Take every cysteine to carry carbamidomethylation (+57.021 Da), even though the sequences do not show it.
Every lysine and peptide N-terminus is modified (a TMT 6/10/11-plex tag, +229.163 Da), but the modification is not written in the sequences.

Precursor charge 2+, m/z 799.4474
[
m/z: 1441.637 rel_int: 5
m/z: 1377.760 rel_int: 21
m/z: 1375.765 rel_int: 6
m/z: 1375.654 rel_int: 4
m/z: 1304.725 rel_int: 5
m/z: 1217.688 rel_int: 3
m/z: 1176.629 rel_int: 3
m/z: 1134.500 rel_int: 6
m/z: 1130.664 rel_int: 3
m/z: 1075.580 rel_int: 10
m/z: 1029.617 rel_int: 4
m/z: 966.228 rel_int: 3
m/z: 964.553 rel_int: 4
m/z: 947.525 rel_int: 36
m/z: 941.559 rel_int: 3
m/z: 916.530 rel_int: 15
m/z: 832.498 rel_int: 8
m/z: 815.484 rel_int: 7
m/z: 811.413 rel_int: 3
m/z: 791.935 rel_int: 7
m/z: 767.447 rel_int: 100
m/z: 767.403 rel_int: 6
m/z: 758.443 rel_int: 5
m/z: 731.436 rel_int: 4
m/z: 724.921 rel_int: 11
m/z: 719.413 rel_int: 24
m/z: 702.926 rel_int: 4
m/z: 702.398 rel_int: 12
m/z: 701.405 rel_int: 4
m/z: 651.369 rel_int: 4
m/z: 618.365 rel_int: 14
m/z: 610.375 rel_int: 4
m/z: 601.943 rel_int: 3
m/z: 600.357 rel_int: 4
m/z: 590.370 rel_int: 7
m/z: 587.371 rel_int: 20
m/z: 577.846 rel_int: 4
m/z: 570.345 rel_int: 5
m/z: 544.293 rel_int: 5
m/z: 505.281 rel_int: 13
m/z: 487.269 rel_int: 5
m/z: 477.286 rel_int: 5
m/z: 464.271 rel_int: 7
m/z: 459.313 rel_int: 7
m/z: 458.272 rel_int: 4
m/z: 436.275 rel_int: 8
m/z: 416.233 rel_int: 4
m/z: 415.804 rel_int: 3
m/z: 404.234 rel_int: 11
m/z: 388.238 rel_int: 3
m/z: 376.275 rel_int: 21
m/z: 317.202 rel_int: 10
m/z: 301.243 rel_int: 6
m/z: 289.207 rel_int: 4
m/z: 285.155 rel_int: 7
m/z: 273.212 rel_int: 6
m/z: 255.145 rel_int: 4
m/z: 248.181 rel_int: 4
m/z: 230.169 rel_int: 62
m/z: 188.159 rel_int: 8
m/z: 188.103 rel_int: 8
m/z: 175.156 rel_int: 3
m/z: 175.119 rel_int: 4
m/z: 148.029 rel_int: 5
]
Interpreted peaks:
376.28 y1
651.37 y3
317.20 b1
404.23 b2
505.28 b3
618.37 b4
719.41 b5
832.50 b6
947.53 b7
1075.58 b8
459.31 y2-CH4SO
587.37 y3-CH4SO
702.40 y4-CH4SO
815.48 y5-CH4SO
916.53 y6-CH4SO
1029.62 y7-CH4SO
1130.66 y8-CH4SO
1217.69 y9-CH4SO
487.27 b3-H2O
600.36 b4-H2O
701.41 b5-H2O
289.21 a1
477.29 a3
590.37 a4
767.45 precursor-CH4SO++
230.17 whole tag
ID: SSTITIDQM[+15.9949]K
Reliability: very high
Modified residues: oxidation on M9; Share of listed intensity explained: 67%; Precursor neutral mass: 1596.880 Da; Order not fixed by the main ion series: none

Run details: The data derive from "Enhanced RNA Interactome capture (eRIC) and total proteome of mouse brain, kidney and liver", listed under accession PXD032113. Sample source (organism): Mus musculus. Enzyme used for proteolysis: trypsin. These spectra were measured on Orbitrap Fusion Lumos.